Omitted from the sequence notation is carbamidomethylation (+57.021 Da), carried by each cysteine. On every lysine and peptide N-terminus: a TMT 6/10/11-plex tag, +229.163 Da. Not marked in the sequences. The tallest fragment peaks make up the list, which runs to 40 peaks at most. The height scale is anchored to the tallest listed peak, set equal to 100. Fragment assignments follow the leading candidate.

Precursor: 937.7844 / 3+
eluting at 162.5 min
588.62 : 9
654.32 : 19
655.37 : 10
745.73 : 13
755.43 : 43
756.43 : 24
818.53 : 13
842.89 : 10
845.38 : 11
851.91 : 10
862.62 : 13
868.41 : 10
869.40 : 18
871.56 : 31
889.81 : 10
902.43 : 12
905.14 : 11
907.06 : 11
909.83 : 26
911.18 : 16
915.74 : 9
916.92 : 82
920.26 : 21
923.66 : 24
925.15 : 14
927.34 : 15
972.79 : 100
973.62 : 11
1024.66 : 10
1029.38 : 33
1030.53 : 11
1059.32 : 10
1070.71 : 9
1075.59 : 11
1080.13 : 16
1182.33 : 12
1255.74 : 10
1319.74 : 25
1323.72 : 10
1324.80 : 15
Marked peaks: [(654.32, "y5"), (755.43, "y6 +T"), (868.41, "y7 +I"), (745.73, "y12 2+"), (869.40, "y14 2+ +TF"), (845.38, "b5"), (972.79, "b14 2+"), (1029.38, "b15 2+ +I"), (907.06, "b13-H2O 2+"), (1070.71, "b16-H2O 2+"), (655.37, "y5 iso1"), (756.43, "y6 iso1")]
Matches:
- FPEELTQTFM(+15.99)SCNLITGM(+15.99)FQR (90%)
Calculated mass: 2810.3280 Da
Bond coverage: 6 of 20
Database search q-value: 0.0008
Protein's organism: Mus musculus
Measured neutral mass: 2810.331 Da

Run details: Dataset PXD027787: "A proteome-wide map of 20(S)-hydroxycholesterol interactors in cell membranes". Sampled organism(s): Mus musculus. Enzyme: trypsin. Fragment ions were generated by CID. MS2 resolution: low (0.5 m/z tolerance).